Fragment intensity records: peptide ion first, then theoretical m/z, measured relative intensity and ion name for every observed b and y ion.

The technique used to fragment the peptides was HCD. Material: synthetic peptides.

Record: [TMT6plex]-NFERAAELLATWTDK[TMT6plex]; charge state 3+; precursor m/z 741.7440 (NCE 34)
376.28 87 y1
388.72 13 b4^2
491.30 47 y2
524.27 53 b7^2
580.82 47 b8^2
592.35 100 y3
620.32 7 b3
637.36 80 b9^2
672.88 87 b10^2
723.40 87 b11^2
724.40 13 y11^2
778.43 53 y4
802.45 20 y12^2
816.44 13 b12^2
866.98 13 y13^2
879.48 40 y5
924.48 33 b14^2
950.51 20 y6
1344.75 7 b10

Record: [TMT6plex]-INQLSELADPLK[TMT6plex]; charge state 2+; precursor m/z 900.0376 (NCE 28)
343.25 6 b1
376.28 11 y1
457.30 3 b2
585.36 3 b3
586.41 100 y3
698.44 8 b4
701.44 7 y4
772.48 5 y5
785.47 4 b5
885.56 4 y6
914.51 7 b6
1014.60 2 y7
1027.60 6 b7
1098.64 4 b8
1101.64 6 y8
1213.66 59 b9
1423.80 2 b11
1456.82 3 y11

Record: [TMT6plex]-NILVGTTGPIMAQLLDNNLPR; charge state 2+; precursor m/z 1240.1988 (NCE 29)
272.17 20 y2
344.21 20 b1
457.30 60 b2
570.38 80 b3
613.34 60 y5
669.45 100 b4
726.47 20 b5
827.52 20 b6
928.57 40 b7
985.59 20 b8
1195.72 20 b10
1494.81 20 y13
1551.83 40 y14
1652.88 20 y15
1810.95 60 y17
1910.02 40 y18